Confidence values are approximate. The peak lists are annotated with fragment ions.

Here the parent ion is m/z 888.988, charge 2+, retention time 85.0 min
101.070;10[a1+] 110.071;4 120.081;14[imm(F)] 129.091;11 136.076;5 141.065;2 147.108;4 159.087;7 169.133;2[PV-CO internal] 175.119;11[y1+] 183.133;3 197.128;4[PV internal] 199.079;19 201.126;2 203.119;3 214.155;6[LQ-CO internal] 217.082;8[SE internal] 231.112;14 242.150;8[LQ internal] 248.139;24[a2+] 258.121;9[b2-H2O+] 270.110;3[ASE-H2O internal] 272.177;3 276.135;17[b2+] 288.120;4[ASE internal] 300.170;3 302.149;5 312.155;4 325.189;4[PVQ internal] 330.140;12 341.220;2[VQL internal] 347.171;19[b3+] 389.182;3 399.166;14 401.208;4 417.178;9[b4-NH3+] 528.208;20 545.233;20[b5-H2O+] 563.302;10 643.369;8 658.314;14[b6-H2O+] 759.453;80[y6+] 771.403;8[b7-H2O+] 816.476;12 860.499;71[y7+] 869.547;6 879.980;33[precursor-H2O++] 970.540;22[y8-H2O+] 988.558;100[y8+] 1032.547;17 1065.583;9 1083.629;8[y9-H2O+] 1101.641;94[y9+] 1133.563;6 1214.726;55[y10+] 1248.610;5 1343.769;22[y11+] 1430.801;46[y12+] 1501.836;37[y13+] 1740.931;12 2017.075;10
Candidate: QFASELLQTPVQLFR, 99%
PTMs: none | Formula: C82H129N21O23 | Calculated monoisotopic mass: 1775.9570 Da | Matched intensity: 76% | Backbone bonds with an ion: 9 of 14 | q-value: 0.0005 | Measured neutral mass: 1775.961 Da | Termini: one end was not made by the enzyme | Residues whose order the peaks leave open: Q1-F2, P10-F14

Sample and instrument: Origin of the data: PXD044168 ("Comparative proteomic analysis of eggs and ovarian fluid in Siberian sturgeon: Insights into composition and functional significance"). The sample was prepared from Acipenser baerii. Digestion of the proteins employed trypsin. Run on Orbitrap Exploris 480.